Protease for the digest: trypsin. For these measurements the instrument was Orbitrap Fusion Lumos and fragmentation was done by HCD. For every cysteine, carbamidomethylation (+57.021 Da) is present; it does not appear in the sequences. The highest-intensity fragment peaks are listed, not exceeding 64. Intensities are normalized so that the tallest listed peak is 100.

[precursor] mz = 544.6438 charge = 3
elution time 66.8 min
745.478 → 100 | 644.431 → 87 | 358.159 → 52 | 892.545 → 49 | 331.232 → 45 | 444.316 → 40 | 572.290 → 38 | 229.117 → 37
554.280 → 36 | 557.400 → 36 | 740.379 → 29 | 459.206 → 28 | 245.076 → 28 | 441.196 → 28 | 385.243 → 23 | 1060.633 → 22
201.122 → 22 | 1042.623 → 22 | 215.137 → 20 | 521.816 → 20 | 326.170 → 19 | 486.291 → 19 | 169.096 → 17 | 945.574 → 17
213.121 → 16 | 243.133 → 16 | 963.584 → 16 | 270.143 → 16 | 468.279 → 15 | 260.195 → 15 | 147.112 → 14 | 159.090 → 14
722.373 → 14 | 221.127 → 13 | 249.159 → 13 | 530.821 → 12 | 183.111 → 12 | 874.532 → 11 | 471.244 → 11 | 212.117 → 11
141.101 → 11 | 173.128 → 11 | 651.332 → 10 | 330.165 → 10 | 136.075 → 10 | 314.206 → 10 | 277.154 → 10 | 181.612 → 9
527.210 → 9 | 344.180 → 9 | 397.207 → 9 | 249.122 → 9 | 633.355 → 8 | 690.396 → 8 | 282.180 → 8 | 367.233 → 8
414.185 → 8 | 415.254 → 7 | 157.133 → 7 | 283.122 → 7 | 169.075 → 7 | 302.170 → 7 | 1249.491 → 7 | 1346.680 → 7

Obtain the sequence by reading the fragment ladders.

The precursor, m/z 544.6438 with charge state 3+, has neutral mass 1630.910 Da.

y ladder, starting at 19.018 for water plus a proton, read from the C-terminus:
y1 147.112: +128.094 = K
y2 260.195: +113.083 = L/I
y3 331.232: +71.037 = A
y4 444.316: +113.084 = L/I
y5 557.400: +113.084 = L/I
y6 644.431: +87.031 = S
y7 745.478: +101.047 = T
y8 892.545: +147.067 = F
y9 963.584: +71.039 = A
y10 1060.633: +97.049 = P
Last y ion to MH+: 571.28 = residues left unassigned

b-ion series, N-terminus onward, starting at 1.007 (a proton):
b2 229.117: +228.110 = a gap, perhaps D + L/I, or E + V, or M + P
b3 358.159: +129.042 = E
b4 471.244: +113.085 = L/I
b5 572.290: +101.046 = T
b7 740.379: +168.089 = a gap, perhaps A + P

That gives <228.110>ELTPAFTSLLALK; these steps do not settle the rest. L stands for leucine or isoleucine, which have the same mass.

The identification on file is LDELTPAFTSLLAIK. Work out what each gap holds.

LD weighs 228.111, for the gap of 228.110.
Peptide mass: 1630.918 Da (calculated).

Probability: 99%
Peak annotations:
141.10	internal PA-28
147.11	y1
169.10	internal PA
201.12	a2
215.14	internal LT
221.13	internal FT-28
229.12	b2
243.13	internal EL
245.08	internal DE
249.12	internal FT
260.20	y2
270.14	internal TPA
302.17	internal TSL
314.21	y3-17
326.17	internal ELT-18
330.17	a3
331.23	y3
344.18	internal ELT
358.16	b3
385.24	internal SLLA
415.25	internal TSLL
444.32	y4
459.21	internal DELT
471.24	b4
521.82	y10-18^2+
530.82	y10^2+
554.28	b5-18
557.40	y5
572.29	b5
644.43	y6
651.33	b6-18
722.37	b7-18
740.38	b7
745.48	y7
874.53	y8-18
892.55	y8
945.57	y9-18
963.58	y9
1042.62	y10-18
1060.63	y10